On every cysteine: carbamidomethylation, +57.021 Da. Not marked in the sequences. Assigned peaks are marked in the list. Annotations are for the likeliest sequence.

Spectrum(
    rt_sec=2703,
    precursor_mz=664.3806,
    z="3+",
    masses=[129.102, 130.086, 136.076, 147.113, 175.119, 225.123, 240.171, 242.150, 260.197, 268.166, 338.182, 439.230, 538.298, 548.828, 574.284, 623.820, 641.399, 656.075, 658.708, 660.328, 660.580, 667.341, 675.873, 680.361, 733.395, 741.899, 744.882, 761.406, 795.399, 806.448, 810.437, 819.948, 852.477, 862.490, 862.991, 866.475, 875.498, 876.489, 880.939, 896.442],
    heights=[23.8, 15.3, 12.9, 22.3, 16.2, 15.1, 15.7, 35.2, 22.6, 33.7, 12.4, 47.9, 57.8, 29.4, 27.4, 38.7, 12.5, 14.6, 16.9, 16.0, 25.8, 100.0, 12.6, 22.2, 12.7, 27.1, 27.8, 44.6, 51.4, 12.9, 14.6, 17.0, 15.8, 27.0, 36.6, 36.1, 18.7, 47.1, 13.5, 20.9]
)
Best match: no reliable match
Precursor neutral mass: 1990.120 Da

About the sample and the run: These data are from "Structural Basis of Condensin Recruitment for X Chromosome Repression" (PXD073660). Sampled organism(s): Caenorhabditis elegans. Experimental condition: treatment: BS3 cross-linking; dose: 0.5 mM BS3; extract: in-gel trypsin digest of cross-linked bands. Enzyme used for proteolysis: trypsin. The data come from Orbitrap Ascend.